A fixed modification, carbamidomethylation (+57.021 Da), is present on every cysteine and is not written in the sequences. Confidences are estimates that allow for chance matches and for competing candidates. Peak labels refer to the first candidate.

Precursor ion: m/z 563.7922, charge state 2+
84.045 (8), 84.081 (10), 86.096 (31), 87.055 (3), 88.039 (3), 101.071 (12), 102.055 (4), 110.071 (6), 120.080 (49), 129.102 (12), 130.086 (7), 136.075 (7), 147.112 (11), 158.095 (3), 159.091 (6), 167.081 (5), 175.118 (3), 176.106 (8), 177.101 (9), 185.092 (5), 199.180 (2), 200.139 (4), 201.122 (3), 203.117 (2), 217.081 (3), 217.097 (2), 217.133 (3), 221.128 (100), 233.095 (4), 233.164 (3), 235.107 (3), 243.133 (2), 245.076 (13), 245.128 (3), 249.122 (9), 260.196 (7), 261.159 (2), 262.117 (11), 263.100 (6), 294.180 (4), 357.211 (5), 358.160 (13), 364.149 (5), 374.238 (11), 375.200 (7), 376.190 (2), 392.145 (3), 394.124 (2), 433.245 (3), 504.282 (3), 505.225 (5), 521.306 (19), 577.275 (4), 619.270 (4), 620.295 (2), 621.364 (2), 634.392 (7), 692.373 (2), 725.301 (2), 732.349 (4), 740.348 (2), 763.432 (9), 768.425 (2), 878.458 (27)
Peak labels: 84.045: immonium E-18 | 84.081: immonium K-17 | 86.096: immonium L/I | 87.055: immonium N | 88.039: immonium D | 102.055: immonium E | 120.080: immonium F | 129.102: y1-18 | 130.086: y1-17 | 147.112: y1 | 217.081: int DE-28 | 221.128: a2 | 235.107: int FD-28 | 243.133: int EI | 245.076: int DE | 249.122: b2 | 260.196: y2 | 261.159: y4^2 | 262.117: int FN | 263.100: int FD | 357.211: y3-17 | 358.160: int DEI | 364.149: b3 | 374.238: y3 | 375.200: int IFN | 392.145: int FDE | 504.282: y4-17 | 505.225: int FDEI | 521.306: y4 | 634.392: y5 | 763.432: y6 | 878.458: y7
Proposed sequence: TFDEIFNIK 99%
PTMs: none
Chemical formula: C53H79N11O16
Calculated monoisotopic mass: 1125.5706 Da
Precursor mass error: -0.7 ppm
Explained intensity: 76%
Bonds covered: 7 of 8

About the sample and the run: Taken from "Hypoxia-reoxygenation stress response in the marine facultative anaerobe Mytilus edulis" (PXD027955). The sample derives from Mytilus edulis. Sample conditions: material: digestive gland mitochondria; extract: phosphoprotein enrichment; treatment: hypoxia-reoxygenation (10 min anoxia, 15 min reoxygenation). Proteolysis: trypsin. Measured on Q Exactive.